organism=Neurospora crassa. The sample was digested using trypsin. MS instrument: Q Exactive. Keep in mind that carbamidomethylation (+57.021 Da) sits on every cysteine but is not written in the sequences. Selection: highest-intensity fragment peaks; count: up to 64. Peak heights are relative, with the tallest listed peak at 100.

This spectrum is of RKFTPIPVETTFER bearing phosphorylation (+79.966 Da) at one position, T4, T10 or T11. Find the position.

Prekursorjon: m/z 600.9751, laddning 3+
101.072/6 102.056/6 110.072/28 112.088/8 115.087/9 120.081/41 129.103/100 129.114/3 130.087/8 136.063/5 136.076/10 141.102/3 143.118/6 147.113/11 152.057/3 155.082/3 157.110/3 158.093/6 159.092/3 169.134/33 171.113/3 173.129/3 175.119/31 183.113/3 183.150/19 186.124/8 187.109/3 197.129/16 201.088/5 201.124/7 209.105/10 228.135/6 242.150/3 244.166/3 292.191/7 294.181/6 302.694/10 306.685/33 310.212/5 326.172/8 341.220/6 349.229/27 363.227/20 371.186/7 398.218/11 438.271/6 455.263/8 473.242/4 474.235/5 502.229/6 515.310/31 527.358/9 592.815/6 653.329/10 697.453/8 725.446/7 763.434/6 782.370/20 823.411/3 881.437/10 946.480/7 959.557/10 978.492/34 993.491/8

Fits T4, not T10: y5+ at 653.329, y6+ at 782.370 and y8+ at 978.492. T4 accounts for y5+ at 653.329, y6+ at 782.370 and y8+ at 978.492, which T11 cannot do. It sits on T4: RKFT[+79.9663]PIPVETTFER.

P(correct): 0.99
Ion assignments:
- 102.056: imm. E
- 112.088: imm. R-NH3
- 120.081: imm. F
- 129.114: a1+
- 157.110: y1-H2O+
- 158.093: y1-NH3+
- 175.119: y1+
- 306.685: b5-H3PO4++
- 310.212: internal-IPV
- 326.172: internal-PVE
- 363.227: b6-H3PO4++
- 515.310: b4-H3PO4+
- 653.329: y5+
- 725.446: b6-H3PO4+
- 782.370: y6+
- 881.437: y7+
- 978.492: y8+